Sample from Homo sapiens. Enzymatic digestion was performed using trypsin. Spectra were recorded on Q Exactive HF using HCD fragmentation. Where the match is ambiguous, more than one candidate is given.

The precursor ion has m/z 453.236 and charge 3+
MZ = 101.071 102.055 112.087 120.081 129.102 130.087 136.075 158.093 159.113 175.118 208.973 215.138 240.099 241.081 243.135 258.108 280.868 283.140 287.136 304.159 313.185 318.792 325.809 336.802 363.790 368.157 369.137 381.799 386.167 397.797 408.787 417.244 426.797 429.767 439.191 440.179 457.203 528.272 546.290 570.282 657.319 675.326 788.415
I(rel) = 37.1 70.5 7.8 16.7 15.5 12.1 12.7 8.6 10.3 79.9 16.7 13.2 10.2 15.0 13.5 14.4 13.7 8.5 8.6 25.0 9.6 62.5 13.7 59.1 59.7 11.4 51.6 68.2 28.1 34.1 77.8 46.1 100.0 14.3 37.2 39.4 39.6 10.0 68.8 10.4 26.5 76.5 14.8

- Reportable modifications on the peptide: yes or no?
  None to report.

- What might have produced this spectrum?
  QEQALLEEIER, probability 0.99

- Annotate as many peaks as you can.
  101.071,a1
102.055,imm. E
112.087,imm. R-NH3
158.093,y1-NH3
175.118,y1
215.138,internal LE-CO
240.099,b2-H2O
241.081,b2-NH3
243.135,internal LE
258.108,b2
287.136,y2-NH3
304.159,y2
313.185,internal QAL
368.157,b3-H2O
369.137,b3-NH3
386.167,b3
417.244,y3
439.191,b4-H2O
440.179,b4-NH3
457.203,b4
528.272,y4-H2O
546.290,y4
570.282,b5
657.319,y5-H2O
675.326,y5
788.415,y6

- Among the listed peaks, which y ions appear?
  y1, y2, y3, y4, y5 and y6.

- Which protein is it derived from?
  Plectin (PLEC, Q15149), residues 1387 to 1397.

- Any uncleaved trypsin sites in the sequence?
  Missed sites: 0.